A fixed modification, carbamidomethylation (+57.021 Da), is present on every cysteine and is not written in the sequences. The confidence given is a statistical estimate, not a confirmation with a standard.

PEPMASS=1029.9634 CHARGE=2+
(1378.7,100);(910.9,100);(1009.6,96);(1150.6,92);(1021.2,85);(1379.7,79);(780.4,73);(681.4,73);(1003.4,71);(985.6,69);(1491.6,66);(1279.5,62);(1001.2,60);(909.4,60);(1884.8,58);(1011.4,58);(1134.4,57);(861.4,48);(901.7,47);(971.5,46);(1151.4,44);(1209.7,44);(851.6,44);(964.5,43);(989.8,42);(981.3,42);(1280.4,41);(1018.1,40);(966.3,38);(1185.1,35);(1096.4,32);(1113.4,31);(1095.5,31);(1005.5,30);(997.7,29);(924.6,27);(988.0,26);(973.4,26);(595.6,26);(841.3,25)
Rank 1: THEAEIVEGENHTYCIR(cit) (tentative); or THEAEIVEGEN(deam)HTYCIR (doubtful)
Protein: Filamin-A (Flna, Q8BTM8) | Location: 2185-2201 | Organism: Mus musculus | Observed mass: 2057.912 Da
Annotation (first sequence):
  681.4 b6
  780.4 b7
  909.4 b8
  910.9 y15 2+
  964.5 y7
  1021.2 prec-H2O 2+
  1095.5 b10
  1150.6 y9
  1151.4 y9 iso1
  1209.7 b11
  1279.5 y10
  1280.4 y10 iso1
  1378.7 y11
  1379.7 y11 iso1
  1491.6 y12

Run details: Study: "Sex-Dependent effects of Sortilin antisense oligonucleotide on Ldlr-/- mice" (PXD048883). Sample species: Mus musculus. The digesting enzyme was trypsin. Instrument: Orbitrap Fusion Lumos (fragmentation by CID). Fragment masses are of low resolution, good to about 0.5 m/z.